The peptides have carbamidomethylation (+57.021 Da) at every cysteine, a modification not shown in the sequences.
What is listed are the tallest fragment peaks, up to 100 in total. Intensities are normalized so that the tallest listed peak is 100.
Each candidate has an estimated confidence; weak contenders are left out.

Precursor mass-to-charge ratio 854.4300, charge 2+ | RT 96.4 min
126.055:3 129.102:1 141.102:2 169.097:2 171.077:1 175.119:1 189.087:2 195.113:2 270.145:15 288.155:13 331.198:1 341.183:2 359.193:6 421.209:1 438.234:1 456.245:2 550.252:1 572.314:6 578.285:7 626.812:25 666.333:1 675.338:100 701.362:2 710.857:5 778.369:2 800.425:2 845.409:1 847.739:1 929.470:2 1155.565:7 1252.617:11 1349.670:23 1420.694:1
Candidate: TSVAPPPEEVEPGSGVR
Conf.: 0.99
Mods: none | Elemental formula: C73H118N20O27 | Precursor error: -1.2 ppm | Matched intensity: 97% | Bonds covered: 10 of 16 | Protein match: Migration and invasion enhancer 1 (MIEN1, Q9BRT3) | Measured neutral mass: 1706.845 Da | Stretches of unproven order: T1-S2, P7-E8, P12-V16
Assigned peaks: y1 at 175.119 | y6 at 572.314 | y7 at 701.362 | y8 at 800.425 | y9 at 929.470 | y11 at 1155.565 | y11²⁺ at 578.285 | y12 at 1252.617 | y12²⁺ at 626.812 | y13 at 1349.670 | y13²⁺ at 675.338 | y14 at 1420.694 | y14²⁺ at 710.857 | b2 at 189.087 | b3 at 288.155 | b4 at 359.193 | b5 at 456.245 | y13-H2O²⁺ at 666.333 | b2-H2O at 171.077 | b3-H2O at 270.145 | b4-H2O at 341.183 | b5-H2O at 438.234 | a4 at 331.198 | internal AP-CO at 141.102 | internal AP at 169.097 | internal PP at 195.113 | internal PPPE at 421.209 | internal PPPEE at 550.252

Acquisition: The origin of the sample is Homo sapiens. Frag. method: HCD.